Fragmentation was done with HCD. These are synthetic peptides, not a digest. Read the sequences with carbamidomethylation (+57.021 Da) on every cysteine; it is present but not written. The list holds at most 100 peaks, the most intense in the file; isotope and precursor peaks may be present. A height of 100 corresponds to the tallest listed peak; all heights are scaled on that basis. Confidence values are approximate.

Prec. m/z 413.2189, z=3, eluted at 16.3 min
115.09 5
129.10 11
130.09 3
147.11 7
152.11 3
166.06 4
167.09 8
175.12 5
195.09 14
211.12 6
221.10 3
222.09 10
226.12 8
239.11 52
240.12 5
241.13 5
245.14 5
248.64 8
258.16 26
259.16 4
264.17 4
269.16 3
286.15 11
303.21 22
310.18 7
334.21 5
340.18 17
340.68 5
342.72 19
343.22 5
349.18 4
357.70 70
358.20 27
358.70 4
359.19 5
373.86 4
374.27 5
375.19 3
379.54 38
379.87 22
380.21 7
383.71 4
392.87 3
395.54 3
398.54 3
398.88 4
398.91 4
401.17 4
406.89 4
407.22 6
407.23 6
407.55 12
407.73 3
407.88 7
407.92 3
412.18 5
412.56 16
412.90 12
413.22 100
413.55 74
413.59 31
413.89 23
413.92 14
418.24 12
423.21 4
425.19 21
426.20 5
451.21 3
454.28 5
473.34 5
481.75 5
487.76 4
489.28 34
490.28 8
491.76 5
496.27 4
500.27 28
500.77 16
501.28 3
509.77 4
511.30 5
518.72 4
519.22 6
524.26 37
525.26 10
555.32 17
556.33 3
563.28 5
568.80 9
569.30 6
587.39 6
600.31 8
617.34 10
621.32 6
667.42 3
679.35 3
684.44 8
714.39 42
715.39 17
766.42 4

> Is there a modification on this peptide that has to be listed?
No, there is none to report.

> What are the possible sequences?
THWVPQADKR
Confidence: 0.99

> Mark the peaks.
- 152.11: y2++
- 175.12: y1+
- 211.12: a2+
- 221.10: b2-H2O+
- 226.12: internal PQ
- 239.11: b2+
- 240.12: b2+ isotope
- 245.14: y4++
- 258.16: internal WV-CO
- 259.16: internal WV-CO isotope
- 286.15: internal WV
- 303.21: y2+
- 349.18: y6-NH3++
- 357.70: y6++
- 358.20: y6++ isotope
- 358.70: y6++ 2nd isotope
- 375.19: b6++
- 379.54: y9+++
- 379.87: y9+++ isotope
- 380.21: y9+++ 2nd isotope
- 407.22: p-H2O+++
- 407.23: y7++
- 407.55: p-NH3+++
- 407.73: y7++ isotope
- 407.88: p-NH3+++ isotope
- 412.18: internal PQAD
- 413.22: p+++
- 413.55: p+++ isotope
- 413.89: p+++ 2nd isotope
- 418.24: y3+
- 423.21: internal HWV
- 425.19: b3+
- 426.20: b3+ isotope
- 489.28: y4+
- 490.28: y4+ isotope
- 491.76: y8-NH3++
- 496.27: a4+
- 500.27: y8++
- 500.77: y8++ isotope
- 501.28: y8++ 2nd isotope
- 524.26: b4+
- 525.26: b4+ isotope
- 568.80: y9++
- 569.30: y9++ isotope
- 600.31: y5-NH3+
- 617.34: y5+
- 621.32: b5+
- 714.39: y6+
- 715.39: y6+ isotope